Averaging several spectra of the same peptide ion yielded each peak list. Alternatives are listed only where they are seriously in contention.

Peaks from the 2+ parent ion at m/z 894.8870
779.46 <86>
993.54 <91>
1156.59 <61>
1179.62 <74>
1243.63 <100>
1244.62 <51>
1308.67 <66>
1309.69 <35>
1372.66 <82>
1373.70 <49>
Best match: MEGVESYDVDIM[Oxidation]EQK
Confidence in the match: probable
Monoisotopic mass: 1787.7594 Da
Explained intensity: 75%
Stretches of unproven order: M1-V4, D8-V9, D10-K15
Fragment ions:
  779.46 y6
  993.54 y8
  1156.59 y9
  1243.63 y10
  1244.62 y10 isotope
  1372.66 y11
  1373.70 y11 isotope

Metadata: Taxonomy: Zea mays. Precursor fragmentation: HCD. Fragment tolerance: 0.5 m/z.